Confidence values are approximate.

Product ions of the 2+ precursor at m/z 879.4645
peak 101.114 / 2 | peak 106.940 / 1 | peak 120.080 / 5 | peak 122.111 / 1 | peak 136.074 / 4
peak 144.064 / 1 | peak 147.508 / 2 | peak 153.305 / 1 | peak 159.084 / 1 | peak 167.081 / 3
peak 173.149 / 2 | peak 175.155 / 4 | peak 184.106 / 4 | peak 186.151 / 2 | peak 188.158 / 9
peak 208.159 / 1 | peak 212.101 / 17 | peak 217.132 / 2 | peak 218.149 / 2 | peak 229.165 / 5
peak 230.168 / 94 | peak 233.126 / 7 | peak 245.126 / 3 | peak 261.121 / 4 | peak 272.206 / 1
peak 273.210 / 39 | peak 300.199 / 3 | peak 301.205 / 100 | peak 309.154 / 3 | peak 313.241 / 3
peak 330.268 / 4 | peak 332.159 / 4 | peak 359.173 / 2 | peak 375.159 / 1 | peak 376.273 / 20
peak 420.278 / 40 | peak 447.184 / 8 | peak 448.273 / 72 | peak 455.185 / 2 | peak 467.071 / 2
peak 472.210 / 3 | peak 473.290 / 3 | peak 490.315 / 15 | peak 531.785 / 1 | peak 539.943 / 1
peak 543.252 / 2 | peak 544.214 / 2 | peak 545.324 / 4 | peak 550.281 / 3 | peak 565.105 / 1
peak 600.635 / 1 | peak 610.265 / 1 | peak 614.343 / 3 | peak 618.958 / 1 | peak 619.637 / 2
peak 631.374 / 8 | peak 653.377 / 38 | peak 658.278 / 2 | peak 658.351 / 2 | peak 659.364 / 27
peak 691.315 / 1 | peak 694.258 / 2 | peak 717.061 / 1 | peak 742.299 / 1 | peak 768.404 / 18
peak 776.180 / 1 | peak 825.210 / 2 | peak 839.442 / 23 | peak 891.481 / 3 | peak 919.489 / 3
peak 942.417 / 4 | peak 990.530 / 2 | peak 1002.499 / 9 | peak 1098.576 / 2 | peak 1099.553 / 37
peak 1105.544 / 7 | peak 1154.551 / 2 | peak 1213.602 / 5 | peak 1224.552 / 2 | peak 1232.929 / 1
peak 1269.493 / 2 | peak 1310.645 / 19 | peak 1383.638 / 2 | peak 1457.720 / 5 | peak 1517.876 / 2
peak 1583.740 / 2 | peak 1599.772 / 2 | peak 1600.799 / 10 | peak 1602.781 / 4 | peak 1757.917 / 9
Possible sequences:
* [TMT6plex]-AFPNPYADYNK[TMT6plex], probability 0.99
Modified residues: a TMT 6/10/11-plex tag on the N-terminus and a TMT 6/10/11-plex tag on K11; Elemental formula: C77[13C]8H122N16[15N]2O22; Theoretical neutral mass: 1756.9190 Da; Share of listed intensity explained: 85%; Bonds covered: 10 of 10; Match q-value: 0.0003; Protein: Glutathione S-transferase LANCL1 (Lancl1, O89112); Organism: Mus musculus; Neutral mass: 1756.914 Da; Order not fixed by the main ion series: none
Explained peaks:
376.27  y1 +K[TMT6plex]
490.32  y2 +N
653.38  y3 +Y
768.40  y4 +D
839.44  y5 +A
1002.50  y6 +Y
1099.55  y7 +P
550.28  y7^2+
1213.60  y8 +N
1310.65  y9 +P
1457.72  y10 +F
301.21  b1 +[TMT6plex]-A
448.27  b2 +F
545.32  b3 +P
659.36  b4 +N
919.49  b6 +PY
1105.54  b8 +AD
473.29  y2-NH3
273.21  a1
420.28  a2
631.37  a4
891.48  a6
1757.92  parent
184.11  int. PN-CO
212.10  int. PN
217.13  int. FP-CO
233.13  int. PY-CO
245.13  int. FP
261.12  int. PY
309.15  int. PNP
332.16  int. PYA
447.18  int. PYAD
543.25  int. PNPYA
658.28  int. PNPYAD
120.08  imm. F
136.07  imm. Y
230.17  whole tag

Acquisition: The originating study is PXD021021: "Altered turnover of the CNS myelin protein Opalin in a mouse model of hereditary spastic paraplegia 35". Species of origin: Mus musculus. Experimental condition: material: brain myelin; mixed conditions: wild type and FA2H knockout at 6, 13 and 17 months. Protein digestion was performed with trypsin. For these measurements the instrument was LTQ Orbitrap Velos. Fragment peaks have been charge-reduced to 1+ wherever their charge could be determined.